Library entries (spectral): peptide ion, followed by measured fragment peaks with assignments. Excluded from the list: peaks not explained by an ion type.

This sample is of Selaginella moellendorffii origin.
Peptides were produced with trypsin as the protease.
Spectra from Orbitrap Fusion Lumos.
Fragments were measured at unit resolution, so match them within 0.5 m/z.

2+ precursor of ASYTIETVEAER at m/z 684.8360
947.6:71 (y8 iso1)
946.6:164 (y8)
865.4:70 (b8)
847.6:127 (b8-H2O)
834.5:183 (y7 iso1)
833.6:593 (y7)
704.6:176 (y6)
676.1:999 (parent-H2O(2+))
647.5:80 (b6-H2O)
605.8:199 (y10(2+))
603.6:186 (y5)
536.4:114 (b5)
518.4:202 (b5-H2O)
504.4:261 (y4)
Confidence: 99%

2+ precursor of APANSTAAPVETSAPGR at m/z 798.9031
1268.9:70 (b14)
1244.9:76 (y13 iso1)
1243.9:83 (y13)
1156.8:128 (y12)
1055.8:334 (y11)
1009.8:74 (b11)
985.7:74 (y10 iso1)
984.7:404 (y10)
914.8:335 (y9 iso1)
913.7:999 (y9)
790.3:277 (parent-H2O(2+))
764.5:152 (b9-NH3)
763.5:105 (b9-H2O or y16(2+))
684.5:166 (b8)
666.5:63 (b8-H2O)
613.5:242 (b7)
588.5:115 (y6)
329.3:60 (y3)
Confidence: 99%

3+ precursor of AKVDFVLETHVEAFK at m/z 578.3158
831.7:300 (y14(2+))
767.8:999 (y13(2+))
718.2:347 (y12(2+))
684.8:143 (b12(2+))
537.5:214 (y9(2+))
Confidence: 95%

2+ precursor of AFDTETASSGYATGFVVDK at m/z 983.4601
1607.1:330 (b16 iso1)
1606.0:278 (b16)
1403.1:318 (y14)
1301.9:504 (y13)
1231.8:732 (y12 iso1)
1230.8:999 (y12)
1143.8:725 (y11)
1056.8:520 (y10)
974.7:283 (parent-H2O(2+))
836.6:416 (y8)
817.3:303 (y16(2+))
765.5:641 (y7)
736.6:401 (b7)
664.6:438 (y6)
Confidence: 99%